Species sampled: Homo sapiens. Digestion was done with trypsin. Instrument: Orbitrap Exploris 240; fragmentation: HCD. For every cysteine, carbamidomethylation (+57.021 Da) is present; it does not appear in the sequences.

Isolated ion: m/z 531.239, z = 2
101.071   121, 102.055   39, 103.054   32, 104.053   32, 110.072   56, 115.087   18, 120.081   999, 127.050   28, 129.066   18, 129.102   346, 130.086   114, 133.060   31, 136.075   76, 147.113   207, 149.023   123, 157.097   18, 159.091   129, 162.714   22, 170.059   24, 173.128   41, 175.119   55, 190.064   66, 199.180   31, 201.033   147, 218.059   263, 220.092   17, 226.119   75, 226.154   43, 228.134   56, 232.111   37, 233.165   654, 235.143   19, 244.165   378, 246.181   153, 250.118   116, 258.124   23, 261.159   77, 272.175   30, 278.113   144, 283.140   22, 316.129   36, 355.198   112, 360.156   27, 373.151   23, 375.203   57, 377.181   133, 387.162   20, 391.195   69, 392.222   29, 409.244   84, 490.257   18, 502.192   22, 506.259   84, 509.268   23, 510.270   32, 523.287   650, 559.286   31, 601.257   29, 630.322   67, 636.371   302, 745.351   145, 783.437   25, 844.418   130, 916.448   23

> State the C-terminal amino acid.
Lysine, written K.

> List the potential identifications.
GCVDAWEPK
Certainty: very strong, 99%

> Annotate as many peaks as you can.
102.055 (E immonium) | 129.102 (y1-18) | 130.086 (y1-17) | 147.113 (y1) | 159.091 (W immonium) | 190.064 (a2) | 218.059 (b2) | 226.154 (y2-18) | 244.165 (y2) | 355.198 (y3-18) | 373.151 (int DAW) | 502.192 (int DAWE) | 559.286 (y4) | 630.322 (y5) | 745.351 (y6) | 844.418 (y7)

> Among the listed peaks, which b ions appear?
b2.

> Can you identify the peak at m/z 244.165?
The peak at m/z 244.165 is the ion y2, which here means the last 2 residues (PK), charge 1+.

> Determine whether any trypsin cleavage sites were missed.
None.